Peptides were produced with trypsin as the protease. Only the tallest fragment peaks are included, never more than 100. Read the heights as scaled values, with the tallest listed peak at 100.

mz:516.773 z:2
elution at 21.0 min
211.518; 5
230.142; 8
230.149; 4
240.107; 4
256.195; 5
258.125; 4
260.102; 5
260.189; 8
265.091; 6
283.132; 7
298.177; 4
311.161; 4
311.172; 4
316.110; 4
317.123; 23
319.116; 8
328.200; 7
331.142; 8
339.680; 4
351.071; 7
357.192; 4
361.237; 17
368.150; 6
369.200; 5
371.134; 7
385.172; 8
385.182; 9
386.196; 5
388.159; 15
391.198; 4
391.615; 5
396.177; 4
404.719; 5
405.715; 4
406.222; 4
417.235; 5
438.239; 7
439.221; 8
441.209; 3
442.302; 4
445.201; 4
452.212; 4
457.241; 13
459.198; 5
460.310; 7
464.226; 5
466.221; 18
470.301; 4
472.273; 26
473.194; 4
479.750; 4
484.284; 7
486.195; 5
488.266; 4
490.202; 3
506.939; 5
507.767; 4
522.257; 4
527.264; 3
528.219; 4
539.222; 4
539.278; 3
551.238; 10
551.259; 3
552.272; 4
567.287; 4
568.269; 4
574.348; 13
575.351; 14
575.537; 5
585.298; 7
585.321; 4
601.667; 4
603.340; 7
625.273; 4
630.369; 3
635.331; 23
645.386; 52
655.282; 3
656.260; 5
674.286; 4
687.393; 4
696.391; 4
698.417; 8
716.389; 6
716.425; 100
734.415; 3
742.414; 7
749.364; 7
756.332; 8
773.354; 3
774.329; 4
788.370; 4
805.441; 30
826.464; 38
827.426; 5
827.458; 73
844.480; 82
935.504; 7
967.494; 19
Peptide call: GMQAANVTKL
Probability correct: 99%
Elemental formula: C43H77N13O14S
Monoisotopic mass: 1031.5434 Da
Matched intensity: 52%
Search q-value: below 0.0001
Neutral mass: 1031.531 Da
Fragment ions:
- 716.425: y7
- 844.480: y8
- 827.458: y8-17
- 645.386: y6
- 826.464: y8-18
- 317.123: b3
- 361.237: y3
- 388.159: b4
- 574.348: y5
- 385.182: int(QAAN)
- 260.189: y2
- 756.332: b8-17
- 331.142: int(MQA)
- 698.417: y7-18
- 460.310: y4
- 371.134: b4-17
- 260.102: int(MQ)
- 459.198: b5
- 386.196: int(ANVT)
- 230.149: int(TK)
- 442.302: y4-18
- 488.266: y9^2+
- 507.767: parent-18^2+
- 479.750: y9-17^2+
- 655.282: b7-17
- 773.354: b8